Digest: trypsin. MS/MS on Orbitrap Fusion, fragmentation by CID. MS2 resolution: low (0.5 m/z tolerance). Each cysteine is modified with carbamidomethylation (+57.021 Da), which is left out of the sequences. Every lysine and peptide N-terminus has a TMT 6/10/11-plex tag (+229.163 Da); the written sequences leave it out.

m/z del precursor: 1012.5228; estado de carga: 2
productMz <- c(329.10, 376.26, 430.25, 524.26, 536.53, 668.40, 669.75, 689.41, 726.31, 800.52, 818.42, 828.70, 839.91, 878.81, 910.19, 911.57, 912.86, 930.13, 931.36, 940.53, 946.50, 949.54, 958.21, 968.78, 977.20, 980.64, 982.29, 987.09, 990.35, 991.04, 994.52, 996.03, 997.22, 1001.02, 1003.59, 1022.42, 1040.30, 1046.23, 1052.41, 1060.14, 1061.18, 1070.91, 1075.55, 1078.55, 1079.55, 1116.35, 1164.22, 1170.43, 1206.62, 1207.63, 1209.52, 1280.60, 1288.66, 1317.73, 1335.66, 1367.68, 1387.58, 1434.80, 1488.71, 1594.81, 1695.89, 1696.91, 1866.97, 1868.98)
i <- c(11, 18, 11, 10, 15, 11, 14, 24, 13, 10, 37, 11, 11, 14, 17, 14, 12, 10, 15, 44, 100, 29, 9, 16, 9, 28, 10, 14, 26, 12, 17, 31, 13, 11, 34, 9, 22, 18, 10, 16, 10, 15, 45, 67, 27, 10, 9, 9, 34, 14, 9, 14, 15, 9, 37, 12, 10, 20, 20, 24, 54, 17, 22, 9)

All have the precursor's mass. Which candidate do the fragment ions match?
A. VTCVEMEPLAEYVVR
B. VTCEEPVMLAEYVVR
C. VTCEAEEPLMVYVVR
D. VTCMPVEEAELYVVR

Option A.

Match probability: 0.99
What each peak is: b_1 (329.10), b_2 (430.25), y_11++ (668.40), b_4 (689.41), b_5-H2O (800.52), b_5 (818.42), y_8 (946.50), b_6 (949.54), precursor-H2O++ (1003.59), y_9 (1075.55), b_7 (1078.55), b_7 isotope (1079.55), y_10 (1206.62), y_10 isotope (1207.63), b_9 (1288.66), y_11 (1335.66), y_12 (1434.80), b_11 (1488.71), y_13 (1594.81), y_14 (1695.89), y_14 isotope (1696.91)